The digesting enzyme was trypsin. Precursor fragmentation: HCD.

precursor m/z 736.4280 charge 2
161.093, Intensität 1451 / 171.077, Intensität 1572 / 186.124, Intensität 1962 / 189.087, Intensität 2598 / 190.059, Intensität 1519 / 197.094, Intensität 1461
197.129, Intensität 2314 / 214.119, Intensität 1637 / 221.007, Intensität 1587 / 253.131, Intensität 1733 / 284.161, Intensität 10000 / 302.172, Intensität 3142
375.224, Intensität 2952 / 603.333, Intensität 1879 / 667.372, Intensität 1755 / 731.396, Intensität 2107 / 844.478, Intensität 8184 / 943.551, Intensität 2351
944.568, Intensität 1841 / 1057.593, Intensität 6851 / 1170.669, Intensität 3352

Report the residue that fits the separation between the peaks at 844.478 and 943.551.
A residue mass of 99.068, that of valine (V), matches the observed gap of 99.073.

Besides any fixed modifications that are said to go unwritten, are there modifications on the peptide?
No, none to report.

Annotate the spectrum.
y3 (375.224); y5 (603.333); y6 (731.396); y7 (844.478); y8 (943.551); y9 (1057.593); y10 (1170.669); b2 (189.087); b3 (302.172); b2-H2O (171.077); b3-H2O (284.161); a2 (161.093); int NV-CO (186.124); int NV (214.119)

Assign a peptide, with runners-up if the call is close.
TSLLNVLQDIVEK [99%]

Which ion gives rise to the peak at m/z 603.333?
The peak at m/z 603.333 comes from y5, that is, the last 5 residues (DIVEK), charge 1+.

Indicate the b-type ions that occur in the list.
b2 and b3.